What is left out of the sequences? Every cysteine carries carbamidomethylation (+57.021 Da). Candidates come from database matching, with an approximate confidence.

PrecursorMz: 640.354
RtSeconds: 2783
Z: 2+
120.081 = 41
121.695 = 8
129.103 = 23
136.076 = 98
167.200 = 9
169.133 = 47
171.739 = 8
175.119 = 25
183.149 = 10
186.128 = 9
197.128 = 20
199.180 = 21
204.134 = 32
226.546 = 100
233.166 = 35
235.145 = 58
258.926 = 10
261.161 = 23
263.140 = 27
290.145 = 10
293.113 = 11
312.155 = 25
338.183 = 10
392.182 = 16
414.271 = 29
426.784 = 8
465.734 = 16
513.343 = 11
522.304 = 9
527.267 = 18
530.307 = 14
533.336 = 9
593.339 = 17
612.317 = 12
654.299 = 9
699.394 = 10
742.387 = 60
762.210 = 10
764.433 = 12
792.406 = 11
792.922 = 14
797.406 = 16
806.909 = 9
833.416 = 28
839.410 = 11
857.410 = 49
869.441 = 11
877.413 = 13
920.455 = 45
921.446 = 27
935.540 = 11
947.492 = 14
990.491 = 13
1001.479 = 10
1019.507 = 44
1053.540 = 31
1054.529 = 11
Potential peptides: {"IIPVDPDAAAAAR": "90%"}
Chemical formula: C56H94N16O18
Explained intensity: 18%
Backbone bonds with an ion: 5 of 12
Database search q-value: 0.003
Protein: 26S proteasome regulatory subunit 7 homolog (FOMPIDRAFT_1039237, S8G6Y1)
Observed mass: 1278.693 Da
Residues whose order the peaks leave open: P3-V4, P6-D7
Identified fragments:
y8	742.39
y9	857.41
y11	1053.54
y1	175.12
a2	199.18
y11++	527.27
y6	530.31
y9-H2O	839.41

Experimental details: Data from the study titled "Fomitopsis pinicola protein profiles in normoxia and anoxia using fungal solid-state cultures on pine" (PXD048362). Material from Fomitopsis pinicola was analysed. Digestion protease: trypsin. Spectra were acquired on Orbitrap Exploris 480.